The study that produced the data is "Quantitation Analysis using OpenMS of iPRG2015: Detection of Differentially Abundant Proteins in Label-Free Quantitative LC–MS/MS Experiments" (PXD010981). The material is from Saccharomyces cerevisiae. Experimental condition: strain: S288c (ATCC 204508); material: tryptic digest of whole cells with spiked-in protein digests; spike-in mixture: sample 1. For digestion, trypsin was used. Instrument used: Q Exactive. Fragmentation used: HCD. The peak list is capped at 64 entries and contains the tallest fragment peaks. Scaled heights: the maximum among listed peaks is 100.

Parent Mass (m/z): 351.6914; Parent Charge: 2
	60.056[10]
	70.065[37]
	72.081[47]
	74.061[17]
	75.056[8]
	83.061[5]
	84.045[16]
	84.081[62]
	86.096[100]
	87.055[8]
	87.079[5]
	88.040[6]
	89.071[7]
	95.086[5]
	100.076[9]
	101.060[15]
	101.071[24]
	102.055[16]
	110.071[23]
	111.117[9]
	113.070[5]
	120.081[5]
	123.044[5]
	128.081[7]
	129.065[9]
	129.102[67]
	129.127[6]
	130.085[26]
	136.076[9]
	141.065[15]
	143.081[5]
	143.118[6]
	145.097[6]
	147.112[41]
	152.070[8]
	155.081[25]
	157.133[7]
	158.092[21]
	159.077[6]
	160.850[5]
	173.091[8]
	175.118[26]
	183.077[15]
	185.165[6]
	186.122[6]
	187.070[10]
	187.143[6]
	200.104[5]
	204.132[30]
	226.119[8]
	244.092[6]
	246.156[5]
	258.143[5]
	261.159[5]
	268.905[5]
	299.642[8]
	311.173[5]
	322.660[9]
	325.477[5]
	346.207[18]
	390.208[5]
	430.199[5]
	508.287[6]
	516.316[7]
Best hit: ADGIAAGK, fairly confident
PTMs: none
Elemental formula: C29H51N9O11
Precursor error: -3.6 ppm
Explained intensity: 43%
Bond coverage: 5 of 7
Protein: Bifunctional purine biosynthetic protein ADE5,7 (ADE57, P07244)
Residues: 152-159
Species: Saccharomyces cerevisiae
Assigned peaks: 86.096 imm L/I; 129.102 y1-H2O; 84.081 imm K-NH3; 147.112 y1; 204.132 y2; 130.085 y1-NH3; 346.207 y4; 187.070 b2; 516.316 y6; 186.122 y2-H2O; 88.040 imm D; 159.077 a2; 244.092 b3; 200.104 internal AAG; 258.143 y3-NH3